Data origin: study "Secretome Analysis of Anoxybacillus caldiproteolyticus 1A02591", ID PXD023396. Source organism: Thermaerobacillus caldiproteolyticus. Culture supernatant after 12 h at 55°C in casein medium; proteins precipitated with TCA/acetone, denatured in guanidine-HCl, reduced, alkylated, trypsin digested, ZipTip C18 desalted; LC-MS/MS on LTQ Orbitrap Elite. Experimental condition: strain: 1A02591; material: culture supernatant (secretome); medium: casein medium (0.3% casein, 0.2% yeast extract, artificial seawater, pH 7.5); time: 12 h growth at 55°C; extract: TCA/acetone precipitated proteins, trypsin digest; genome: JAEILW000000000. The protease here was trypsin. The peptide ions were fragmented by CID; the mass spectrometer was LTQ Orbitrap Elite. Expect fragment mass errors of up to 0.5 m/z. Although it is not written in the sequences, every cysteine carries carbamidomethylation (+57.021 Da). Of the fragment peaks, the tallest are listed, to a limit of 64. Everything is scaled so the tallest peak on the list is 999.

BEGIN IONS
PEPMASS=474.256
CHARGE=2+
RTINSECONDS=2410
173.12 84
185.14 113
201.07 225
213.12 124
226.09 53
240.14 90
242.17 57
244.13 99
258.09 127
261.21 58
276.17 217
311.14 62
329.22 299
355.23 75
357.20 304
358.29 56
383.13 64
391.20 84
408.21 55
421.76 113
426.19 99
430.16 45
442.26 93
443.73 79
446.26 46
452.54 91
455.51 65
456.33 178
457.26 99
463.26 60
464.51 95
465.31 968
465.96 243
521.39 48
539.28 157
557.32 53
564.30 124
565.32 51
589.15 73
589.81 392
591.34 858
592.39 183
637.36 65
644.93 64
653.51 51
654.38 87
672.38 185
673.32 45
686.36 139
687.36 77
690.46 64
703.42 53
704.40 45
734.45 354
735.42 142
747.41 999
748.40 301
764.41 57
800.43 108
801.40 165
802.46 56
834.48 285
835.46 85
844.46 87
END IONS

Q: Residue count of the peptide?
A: Its length is 9 residues.

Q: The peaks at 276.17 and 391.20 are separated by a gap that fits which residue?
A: A difference of 115.03 is observed; it matches aspartate (D), residue mass 115.03.

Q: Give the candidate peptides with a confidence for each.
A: LSGVLSDEK (high, 99%)

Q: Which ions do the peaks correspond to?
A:
- y2, 276.17
- y3, 391.20
- y5, 591.34
- y6, 690.46
- y7, 747.41
- y8, 834.48
- b2, 201.07
- b3, 258.09
- b4, 357.20
- b6, 557.32
- b7, 672.38
- b8, 801.40
- b3-H2O, 240.14
- b6-H2O, 539.28
- b7-H2O, 654.38
- a2, 173.12
- a4, 329.22
- precursor-H2O^2+, 465.31
- b4 M+1, 358.29
- y5 M+1, 592.39
- y7 M+1, 748.40
- b8 M+1, 802.46
- y8 M+1, 835.46

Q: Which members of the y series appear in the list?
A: y2, y3, y5, y6, y7 and y8.

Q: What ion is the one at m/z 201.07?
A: The peak at m/z 201.07 is assigned to b2, which represents the first 2 residues (LS), charge 1+.

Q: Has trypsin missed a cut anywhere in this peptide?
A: Zero missed sites.

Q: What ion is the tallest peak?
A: Ion y7 is the peak at m/z 747.41: the last 7 residues (GVLSDEK), charge 1+.